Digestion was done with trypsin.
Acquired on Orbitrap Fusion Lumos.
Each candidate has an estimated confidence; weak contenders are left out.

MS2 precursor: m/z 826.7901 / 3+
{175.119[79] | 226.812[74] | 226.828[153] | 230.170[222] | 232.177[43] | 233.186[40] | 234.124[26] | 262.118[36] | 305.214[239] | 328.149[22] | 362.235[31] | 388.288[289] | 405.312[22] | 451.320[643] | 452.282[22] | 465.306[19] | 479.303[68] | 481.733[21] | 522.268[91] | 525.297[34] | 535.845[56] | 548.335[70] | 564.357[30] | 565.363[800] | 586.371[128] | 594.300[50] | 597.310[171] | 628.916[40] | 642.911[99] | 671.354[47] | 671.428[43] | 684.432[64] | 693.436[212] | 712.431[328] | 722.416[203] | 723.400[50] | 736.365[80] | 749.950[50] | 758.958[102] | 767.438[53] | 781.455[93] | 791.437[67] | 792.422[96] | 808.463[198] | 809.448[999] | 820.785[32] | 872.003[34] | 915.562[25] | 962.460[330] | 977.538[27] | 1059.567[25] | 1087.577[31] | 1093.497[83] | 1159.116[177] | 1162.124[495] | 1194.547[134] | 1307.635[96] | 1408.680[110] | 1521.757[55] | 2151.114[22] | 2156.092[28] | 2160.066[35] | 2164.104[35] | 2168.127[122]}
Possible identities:
- [TMTpro]-GYK[TMTpro]LTLTMPETMSIER 99%
Modifications: a TMTpro tag on the N-terminus and a TMTpro tag on K3
Formula: C97[13C]14H186N22[15N]4O32S2
Monoisotopic mass: 2477.3519 Da
Bond coverage: 10 of 15
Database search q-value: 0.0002
Stretches of unproven order: P9-E10, T11-E15
Ion assignments: 175.119: y1, 305.214: tag ion, 328.149: int. PET, 362.235: b1, 479.303: b3++, 481.733: y8++, 525.297: b2, 535.845: b4++, 586.371: b5++, 642.911: b6++, 684.432: b7-H2O++, 693.436: b7++, 736.365: y6, 749.950: b8-H2O++, 758.958: b8++, 820.785: prec-H2O+++, 872.003: b10++, 962.460: y8, 977.538: y14++, 1093.497: y9, 1194.547: y10, 1307.635: y11, 1408.680: y12, 1521.757: y13